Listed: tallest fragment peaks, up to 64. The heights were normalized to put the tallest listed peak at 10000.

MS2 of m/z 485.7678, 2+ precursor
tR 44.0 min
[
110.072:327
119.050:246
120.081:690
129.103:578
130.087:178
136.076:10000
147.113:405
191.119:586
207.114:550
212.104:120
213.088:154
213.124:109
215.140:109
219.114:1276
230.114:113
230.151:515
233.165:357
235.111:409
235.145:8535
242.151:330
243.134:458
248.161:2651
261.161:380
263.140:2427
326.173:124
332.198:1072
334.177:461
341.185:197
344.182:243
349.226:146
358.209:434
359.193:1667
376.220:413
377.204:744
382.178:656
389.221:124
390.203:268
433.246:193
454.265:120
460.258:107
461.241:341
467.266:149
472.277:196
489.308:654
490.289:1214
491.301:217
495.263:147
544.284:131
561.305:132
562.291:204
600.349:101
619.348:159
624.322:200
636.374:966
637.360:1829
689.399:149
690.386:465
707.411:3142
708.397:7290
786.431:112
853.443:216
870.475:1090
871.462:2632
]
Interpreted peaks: Y immonium = 136.076 | a2 = 235.145 | y6 = 708.397 | y2 = 248.161 | y7 = 871.462 | b2 = 263.140 | y5 = 637.360 | y3-H2O = 359.193 | AF internal = 219.114 | y4 = 490.289 | AFL internal = 332.198 | y3 = 377.204 | F immonium = 120.081 | YAF internal = 382.178 | AF-CO internal = 191.119 | y1-H2O = 129.103 | y2-H2O = 230.151 | y6-H2O = 690.386 | b3 = 334.177 | LQ[+0.9840] internal = 243.134 | y1 = 147.113 | FL internal = 261.161 | FL-CO internal = 233.165 | AFLQ[+0.9840] internal = 461.241 | FLQ[+0.9840] internal = 390.203 | LQ[+0.9840]T internal = 344.182 | y7-H2O = 853.443 | y4-H2O = 472.277 | y1-NH3 = 130.087 | y5-H2O = 619.348 | YAFL internal = 495.263 | LQ[+0.9840]T-H2O internal = 326.173 | LQ[+0.9840]-CO internal = 215.140
Likeliest peptide: VYAFLQ[+0.9840]TK
Reliability: 99%
Close rivals: none
Modified residues: deamidation on Q6; Mass error: +4.0 ppm; Intensity explained: 81%; Cleavages seen: 7 of 7; Protein match: GTP:AMP phosphotransferase AK3, mitochondrial (AK3, Q9UIJ7); Protein positions: 208-215; Protein's organism: Homo sapiens; Neutral mass: 969.521 Da; Order not shown by the fragments: none

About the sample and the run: Organism of origin: Homo sapiens. Fragmentation type: HCD.